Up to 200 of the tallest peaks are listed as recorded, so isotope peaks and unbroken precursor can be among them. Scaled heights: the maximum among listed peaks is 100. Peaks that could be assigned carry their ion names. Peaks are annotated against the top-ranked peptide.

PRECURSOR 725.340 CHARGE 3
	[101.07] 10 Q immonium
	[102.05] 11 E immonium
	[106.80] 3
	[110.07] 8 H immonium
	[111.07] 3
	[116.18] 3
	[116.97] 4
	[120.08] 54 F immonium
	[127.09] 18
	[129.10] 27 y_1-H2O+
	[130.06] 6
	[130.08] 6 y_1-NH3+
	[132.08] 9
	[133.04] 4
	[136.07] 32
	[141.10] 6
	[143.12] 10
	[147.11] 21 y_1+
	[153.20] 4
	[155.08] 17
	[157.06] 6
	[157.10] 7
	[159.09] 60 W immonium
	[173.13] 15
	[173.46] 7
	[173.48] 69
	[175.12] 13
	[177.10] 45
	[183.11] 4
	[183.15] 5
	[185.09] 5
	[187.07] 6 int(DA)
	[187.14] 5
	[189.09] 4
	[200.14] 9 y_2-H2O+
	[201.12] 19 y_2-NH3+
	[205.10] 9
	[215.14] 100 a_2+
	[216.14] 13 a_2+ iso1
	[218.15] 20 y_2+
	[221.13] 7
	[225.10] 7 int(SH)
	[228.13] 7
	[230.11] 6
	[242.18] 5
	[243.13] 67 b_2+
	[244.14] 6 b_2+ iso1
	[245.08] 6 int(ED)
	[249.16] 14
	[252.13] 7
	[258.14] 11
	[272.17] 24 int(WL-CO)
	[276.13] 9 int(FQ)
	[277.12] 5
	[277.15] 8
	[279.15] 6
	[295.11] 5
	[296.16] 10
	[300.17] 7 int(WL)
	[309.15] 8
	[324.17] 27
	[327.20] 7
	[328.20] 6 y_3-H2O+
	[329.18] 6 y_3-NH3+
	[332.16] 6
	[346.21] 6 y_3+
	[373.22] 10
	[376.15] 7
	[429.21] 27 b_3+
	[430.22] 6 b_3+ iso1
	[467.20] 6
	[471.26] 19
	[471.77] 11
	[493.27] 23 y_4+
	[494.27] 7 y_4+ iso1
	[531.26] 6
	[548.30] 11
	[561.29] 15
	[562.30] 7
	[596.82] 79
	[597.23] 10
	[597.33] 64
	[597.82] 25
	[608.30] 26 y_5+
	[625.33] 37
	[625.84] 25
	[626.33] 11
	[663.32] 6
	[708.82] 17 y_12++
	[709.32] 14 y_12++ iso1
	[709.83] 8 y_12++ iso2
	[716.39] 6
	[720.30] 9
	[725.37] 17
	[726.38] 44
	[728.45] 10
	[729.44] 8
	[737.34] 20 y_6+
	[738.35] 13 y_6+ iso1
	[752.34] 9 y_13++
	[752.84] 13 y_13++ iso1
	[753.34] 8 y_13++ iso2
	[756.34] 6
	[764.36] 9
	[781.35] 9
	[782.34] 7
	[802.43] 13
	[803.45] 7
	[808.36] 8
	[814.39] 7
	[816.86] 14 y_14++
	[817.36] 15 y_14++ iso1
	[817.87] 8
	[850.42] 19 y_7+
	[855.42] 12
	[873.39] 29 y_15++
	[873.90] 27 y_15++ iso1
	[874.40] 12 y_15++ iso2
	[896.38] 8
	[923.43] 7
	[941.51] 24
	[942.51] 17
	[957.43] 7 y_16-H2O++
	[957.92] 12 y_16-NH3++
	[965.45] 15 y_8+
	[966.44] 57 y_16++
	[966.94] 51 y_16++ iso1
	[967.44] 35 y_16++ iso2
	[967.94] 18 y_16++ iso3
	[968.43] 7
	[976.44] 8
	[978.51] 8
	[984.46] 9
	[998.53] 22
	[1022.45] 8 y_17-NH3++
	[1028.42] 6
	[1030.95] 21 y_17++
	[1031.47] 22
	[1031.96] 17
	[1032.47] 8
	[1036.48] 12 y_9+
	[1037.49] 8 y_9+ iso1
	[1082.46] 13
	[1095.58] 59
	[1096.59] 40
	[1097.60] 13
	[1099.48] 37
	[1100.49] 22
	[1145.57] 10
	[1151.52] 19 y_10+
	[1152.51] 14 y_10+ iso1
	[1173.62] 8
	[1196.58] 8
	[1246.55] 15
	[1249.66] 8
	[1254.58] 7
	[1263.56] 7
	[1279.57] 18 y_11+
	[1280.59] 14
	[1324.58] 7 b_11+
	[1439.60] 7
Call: IEWLESHQDADLEDFQAK 99%
Modified residues: none; Molecular formula: C96H140N24O34; Cleavages seen: 17 of 17; Precursor neutral mass: 2172.998 Da

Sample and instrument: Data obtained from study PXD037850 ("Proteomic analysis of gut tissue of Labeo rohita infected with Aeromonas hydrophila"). The material is from Labeo rohita. Conditions of this sample: material: intestine tissue; treatment: vehicle (PBS injection); time: 48 hours post infection. Digested with trypsin. Acquisition: HCD on Orbitrap Fusion.